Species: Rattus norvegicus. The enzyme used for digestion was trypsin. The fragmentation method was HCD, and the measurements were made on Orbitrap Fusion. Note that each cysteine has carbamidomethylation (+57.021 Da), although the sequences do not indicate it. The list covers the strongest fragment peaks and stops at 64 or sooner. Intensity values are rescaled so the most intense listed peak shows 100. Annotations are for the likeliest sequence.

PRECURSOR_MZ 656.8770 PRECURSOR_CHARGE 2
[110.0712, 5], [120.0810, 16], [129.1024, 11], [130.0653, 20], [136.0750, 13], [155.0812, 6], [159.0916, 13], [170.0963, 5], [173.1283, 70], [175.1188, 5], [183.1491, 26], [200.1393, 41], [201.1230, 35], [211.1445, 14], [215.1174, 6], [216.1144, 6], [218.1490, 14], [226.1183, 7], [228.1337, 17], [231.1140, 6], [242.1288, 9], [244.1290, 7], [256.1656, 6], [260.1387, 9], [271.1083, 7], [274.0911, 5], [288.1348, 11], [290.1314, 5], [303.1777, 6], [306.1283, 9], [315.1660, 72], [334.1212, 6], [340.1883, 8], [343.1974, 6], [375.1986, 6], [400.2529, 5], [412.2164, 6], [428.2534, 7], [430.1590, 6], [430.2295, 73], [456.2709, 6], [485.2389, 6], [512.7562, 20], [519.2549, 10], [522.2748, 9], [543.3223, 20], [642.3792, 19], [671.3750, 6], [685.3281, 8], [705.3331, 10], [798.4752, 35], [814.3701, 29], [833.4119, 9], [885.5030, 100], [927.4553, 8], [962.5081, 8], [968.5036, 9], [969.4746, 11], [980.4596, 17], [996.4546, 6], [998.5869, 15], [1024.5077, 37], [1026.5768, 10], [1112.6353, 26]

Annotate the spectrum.
ion	m/z
y2 +AK	218.1490
y4 +PD	430.2295
y5 +L	543.3223
y6 +V	642.3792
y8 +GV	798.4752
y9 +S	885.5030
y10 +I	998.5869
y11 +N	1112.6353
b2 +SI	201.1230
b3 +N	315.1660
b4 +I	428.2534
b7 +SGV	671.3750
y1-H2O	129.1024
y2-H2O	200.1393
y4-H2O	412.2164
a2	173.1283
a4	400.2529
internal LP-CO	183.1491
internal LP	211.1445
internal SGV-H2O	226.1183
internal IN	228.1337
internal SGV	244.1290
internal GVV	256.1656
internal SGVV	343.1974

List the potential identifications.
SINISGVVLPDAK - almost certain
Probably co-isolated: WTPIEYFNNK (2+, m/z 656.32): b2 288.1348, y3 375.1986, y5 685.3281, y6 814.3701, y7 927.4553, y8 1024.5077